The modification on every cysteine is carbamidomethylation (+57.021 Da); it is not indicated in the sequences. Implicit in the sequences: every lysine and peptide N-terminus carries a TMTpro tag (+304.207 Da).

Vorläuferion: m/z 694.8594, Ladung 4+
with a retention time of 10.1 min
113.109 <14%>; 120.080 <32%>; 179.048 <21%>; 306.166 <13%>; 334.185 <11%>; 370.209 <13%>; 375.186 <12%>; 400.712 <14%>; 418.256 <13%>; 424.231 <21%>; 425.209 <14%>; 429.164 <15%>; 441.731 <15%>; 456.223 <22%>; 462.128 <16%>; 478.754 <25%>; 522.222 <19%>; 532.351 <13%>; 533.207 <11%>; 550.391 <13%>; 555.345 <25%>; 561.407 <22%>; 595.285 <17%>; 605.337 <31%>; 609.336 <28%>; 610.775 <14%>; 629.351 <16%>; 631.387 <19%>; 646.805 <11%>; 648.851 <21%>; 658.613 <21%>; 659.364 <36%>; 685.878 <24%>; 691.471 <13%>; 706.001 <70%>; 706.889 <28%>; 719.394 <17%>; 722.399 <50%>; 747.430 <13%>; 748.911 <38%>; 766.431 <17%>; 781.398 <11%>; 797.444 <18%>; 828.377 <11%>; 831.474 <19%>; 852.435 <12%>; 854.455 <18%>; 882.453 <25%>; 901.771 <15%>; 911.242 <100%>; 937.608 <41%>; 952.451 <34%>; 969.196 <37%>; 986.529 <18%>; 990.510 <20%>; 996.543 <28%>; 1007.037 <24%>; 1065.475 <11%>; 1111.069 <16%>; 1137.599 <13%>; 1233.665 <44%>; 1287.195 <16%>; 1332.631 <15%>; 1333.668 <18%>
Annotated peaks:
120.08: Imm-F
370.21: y7^3
532.35: b2
605.34: y8^2
648.85: y9^2
722.40: y10^2
952.45: y14^2
1333.67: b9
Possible peptides:
1) NLLIDDDDDFSTIRDDTGK (prob. 0.90)
Modifications: only the fixed ones | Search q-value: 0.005 | Precursor neutral mass: 2775.408 Da | Stretches of unproven order: N1-L2, L3-D5, I13-K19

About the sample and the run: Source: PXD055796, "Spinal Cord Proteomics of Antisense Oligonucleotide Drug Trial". The sample derives from Homo sapiens. Conditions of this sample: run type: fraction series; material: spinal cord tissue; extract: high-pH reversed-phase peptide fraction; fraction: 55. Protease: trypsin. Fragment spectra were generated by HCD and measured on Orbitrap Astral.